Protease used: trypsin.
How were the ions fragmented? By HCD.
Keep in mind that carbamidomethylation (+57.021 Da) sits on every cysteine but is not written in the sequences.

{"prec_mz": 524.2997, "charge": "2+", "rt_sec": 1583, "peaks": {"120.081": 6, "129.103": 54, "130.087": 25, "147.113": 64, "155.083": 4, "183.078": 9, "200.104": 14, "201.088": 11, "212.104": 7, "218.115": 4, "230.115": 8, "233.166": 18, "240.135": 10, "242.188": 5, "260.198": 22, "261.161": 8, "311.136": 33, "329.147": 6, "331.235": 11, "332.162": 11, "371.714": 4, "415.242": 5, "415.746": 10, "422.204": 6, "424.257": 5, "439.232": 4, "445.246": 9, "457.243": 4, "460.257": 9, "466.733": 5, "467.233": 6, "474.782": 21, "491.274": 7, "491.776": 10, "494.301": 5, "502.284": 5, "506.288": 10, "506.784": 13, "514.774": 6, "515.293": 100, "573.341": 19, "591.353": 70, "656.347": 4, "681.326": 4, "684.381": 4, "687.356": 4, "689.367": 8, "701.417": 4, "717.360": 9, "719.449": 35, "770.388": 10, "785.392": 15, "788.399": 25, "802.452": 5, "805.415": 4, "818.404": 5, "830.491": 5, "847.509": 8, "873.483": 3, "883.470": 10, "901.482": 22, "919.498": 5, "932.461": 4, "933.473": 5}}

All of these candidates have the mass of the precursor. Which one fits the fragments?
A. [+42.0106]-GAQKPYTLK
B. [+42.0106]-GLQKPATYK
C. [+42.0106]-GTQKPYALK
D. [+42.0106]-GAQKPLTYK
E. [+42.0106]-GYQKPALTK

Chosen: C ([+42.0106]-GTQKPYALK).

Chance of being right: 99%
Assignments: 515.29 (prec-H2O++); 591.35 (y5); 147.11 (y1); 129.10 (y1-H2O); 719.45 (y6); 311.14 (b3-H2O); 130.09 (y1-NH3); 788.40 (b7); 260.20 (y2); 901.48 (b8); 474.78 (y8++); 331.24 (y3); 332.16 (internal PYA); 201.09 (b2); 883.47 (b8-H2O); 770.39 (b7-H2O); 415.75 (y7-NH3++); 717.36 (b6); 183.08 (b2-H2O); 460.26 (internal KPYA); 445.25 (internal PYAL); 847.51 (y7); 230.12 (internal TQ); 689.37 (a6); 212.10 (internal TQ-H2O); 329.15 (b3); 242.19 (y2-H2O); 494.30 (y4); 424.26 (y7++); 439.23 (b4-H2O); 457.24 (b4); 873.48 (a8)